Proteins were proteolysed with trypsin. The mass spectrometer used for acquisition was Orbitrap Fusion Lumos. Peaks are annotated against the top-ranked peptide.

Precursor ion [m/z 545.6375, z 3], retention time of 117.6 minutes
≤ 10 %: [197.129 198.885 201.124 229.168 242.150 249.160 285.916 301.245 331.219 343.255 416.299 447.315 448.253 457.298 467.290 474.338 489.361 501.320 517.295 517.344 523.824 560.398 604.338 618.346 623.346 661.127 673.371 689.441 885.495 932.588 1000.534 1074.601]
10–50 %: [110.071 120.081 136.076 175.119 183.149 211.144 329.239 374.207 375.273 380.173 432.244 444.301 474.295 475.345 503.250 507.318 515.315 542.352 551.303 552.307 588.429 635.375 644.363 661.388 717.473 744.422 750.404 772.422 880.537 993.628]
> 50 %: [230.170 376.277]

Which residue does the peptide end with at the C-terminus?
It is lysine (K).

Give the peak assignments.
376.277 [y1 +K[+229.1629]] | 507.318 [y2 +M] | 635.375 [y3 +Q] | 750.404 [y4 +D] | 432.244 [y5^2 +I] | 329.239 [b1 +[+229.1629]-V] | 515.315 [b2 +W] | 644.363 [b3 +E] | 772.422 [b4 +Q] | 1000.534 [b6 +ID] | 618.346 [y3-NH3] | 301.245 [a1] | 744.422 [a4] | 230.170 [cleaved tag]

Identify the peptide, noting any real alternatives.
{"[+229.1629]-VWEQIDQMK[+229.1629]": 0.99}

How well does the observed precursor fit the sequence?
The calculated m/z comes out at 545.6374, for an error of +0.2 ppm.

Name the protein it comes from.
AAA+ ATPase domain-containing protein (DYNC1H1, A0ABI7XU61), residues 1339 to 1347.

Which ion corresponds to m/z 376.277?
m/z 376.277 corresponds to y1, i.e. the last residue (K), charge 1+.

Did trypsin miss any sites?
Count: 0.